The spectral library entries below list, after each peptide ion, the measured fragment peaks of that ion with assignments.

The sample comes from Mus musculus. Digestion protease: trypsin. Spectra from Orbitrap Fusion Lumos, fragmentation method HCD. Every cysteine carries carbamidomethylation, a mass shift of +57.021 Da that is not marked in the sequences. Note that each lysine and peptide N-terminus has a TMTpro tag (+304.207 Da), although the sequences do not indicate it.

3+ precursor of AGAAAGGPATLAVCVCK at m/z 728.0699
149.151 (40)
169.097 (45) = PA internal
230.170 (103)
232.112 (111) = VC-CO internal
252.134 (420) = PAT-H2O internal
260.107 (81) = VC internal
270.145 (63) = PAT internal
305.215 (76) = whole tag
309.156 (109)
323.225 (37)
323.696 (75)
352.207 (114)
366.177 (70)
376.252 (55) = b1
380.717 (179)
388.288 (44)
429.244 (165)
451.320 (279) = y1
464.762 (96)
492.284 (38)
497.277 (50)
504.311 (90) = b3
506.281 (408)
515.287 (194)
548.825 (61)
562.823 (190)
575.348 (237) = b4
607.346 (39)
611.351 (583) = y2
646.385 (277) = b5
696.387 (52)
703.406 (256) = b6
710.420 (224) = y3
760.428 (1000) = b7
870.451 (321) = y4
928.520 (82) = b9
969.519 (146) = y5
1011.555 (145) = b10-H2O
1029.566 (51) = b10
1040.556 (104) = y6
Probability: 99%

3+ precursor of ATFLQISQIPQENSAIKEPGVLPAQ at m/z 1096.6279
147.076 (513) = y1
158.964 (82)
169.097 (278) = PA internal
178.258 (811)
178.267 (262)
218.113 (364) = y2
226.119 (148) = PQ internal
230.170 (192)
254.151 (238) = PGV internal
305.215 (191) = whole tag
315.166 (972) = y3
339.240 (87)
355.161 (94) = PQE internal
369.230 (257)
376.252 (196) = b1
388.287 (206)
428.250 (285) = y4
469.203 (119) = PQEN internal
477.300 (161) = b2
484.777 (92)
504.845 (99)
562.352 (140) = KE internal
596.374 (99) = a3
624.368 (697) = b3
645.727 (95)
681.392 (156) = y7
737.453 (599) = b4
788.129 (93)
837.517 (125) = a5
865.512 (1000) = b5
928.578 (173)
978.596 (303) = b6
1065.626 (138) = b7
1165.688 (94) = a8
1172.501 (96)
1172.650 (176)
1175.675 (192) = b8-H2O
1193.685 (318) = b8
1301.704 (304)
1306.767 (210) = b9
Probability: 99%

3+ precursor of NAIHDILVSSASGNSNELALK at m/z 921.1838
110.071 (48) = imm H
149.123 (37)
149.132 (77)
149.141 (113)
149.151 (171)
149.161 (86)
149.170 (49)
149.180 (36)
178.261 (187)
230.170 (65)
253.093 (55) = HD internal
305.214 (75) = whole tag
323.225 (53)
370.722 (114) = b4²⁺
388.287 (39)
392.244 (65)
427.735 (73)
428.236 (1000) = b5²⁺
451.320 (323) = y1
470.782 (149)
484.279 (65)
484.779 (529) = b6²⁺
490.296 (108) = b2
541.321 (308) = b7²⁺
564.404 (229) = y2
575.384 (43) = a3
590.854 (70) = b8²⁺
603.380 (254) = b3
625.365 (47)
634.370 (37) = b9²⁺
635.442 (235) = y3
659.877 (70)
740.439 (62) = b4
748.531 (106) = y4
855.466 (128) = b5
968.549 (114) = b6
991.613 (40) = y6
1078.643 (41) = y7
1081.628 (95) = b7
1180.704 (70) = b8
Probability: 99%